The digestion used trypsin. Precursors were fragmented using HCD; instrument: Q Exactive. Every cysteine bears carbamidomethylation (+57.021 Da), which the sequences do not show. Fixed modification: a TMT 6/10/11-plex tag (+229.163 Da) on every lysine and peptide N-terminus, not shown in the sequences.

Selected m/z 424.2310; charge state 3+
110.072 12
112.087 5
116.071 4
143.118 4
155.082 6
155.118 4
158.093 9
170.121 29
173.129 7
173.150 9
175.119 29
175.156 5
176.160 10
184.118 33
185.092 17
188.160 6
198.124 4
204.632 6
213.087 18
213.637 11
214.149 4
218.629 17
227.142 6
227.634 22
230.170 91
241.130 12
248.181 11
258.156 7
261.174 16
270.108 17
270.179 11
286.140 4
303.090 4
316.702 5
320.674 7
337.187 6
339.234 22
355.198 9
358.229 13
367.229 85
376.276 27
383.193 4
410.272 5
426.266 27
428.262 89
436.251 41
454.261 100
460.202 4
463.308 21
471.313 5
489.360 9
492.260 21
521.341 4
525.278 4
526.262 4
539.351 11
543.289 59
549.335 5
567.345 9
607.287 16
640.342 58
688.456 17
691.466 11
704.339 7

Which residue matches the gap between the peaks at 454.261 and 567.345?
Measured gap 113.084 versus residue mass 113.084: a match to leucine or isoleucine (L/I).

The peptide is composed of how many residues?
9 residues.

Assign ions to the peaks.
| m/z | ion |
|---|---|
| 110.072 | imm(H) |
| 112.087 | imm(R-NH3) |
| 158.093 | y1-NH3 |
| 175.119 | y1 |
| 184.118 | b1++ |
| 185.092 | int PD-CO |
| 213.087 | int PD |
| 218.629 | b2-H2O++ |
| 227.634 | b2++ |
| 230.170 | cleaved tag |
| 258.156 | y2-CH4SO |
| 270.108 | int PDG |
| 286.140 | int DGL |
| 339.234 | a1 |
| 367.229 | b1 |
| 383.193 | int LPDG |
| 426.266 | a2 |
| 428.262 | y4-CH4SO |
| 436.251 | b2-H2O |
| 454.261 | b2 |
| 492.260 | y4 |
| 539.351 | a3 |
| 543.289 | y5-CH4SO |
| 549.335 | b3-H2O |
| 567.345 | b3 |
| 607.287 | y5 |
| 640.342 | y6-CH4SO |
| 704.339 | y6 |

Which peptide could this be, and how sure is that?
HSLPDGLM[Oxidation]R
Confidence: 0.99
Could also be: nothing close

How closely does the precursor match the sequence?
Expected m/z 424.2307; deviation +0.7 ppm.

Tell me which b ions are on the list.
b1, b2 and b3.

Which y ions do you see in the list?
y1, y4, y5 and y6.

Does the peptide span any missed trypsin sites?
None.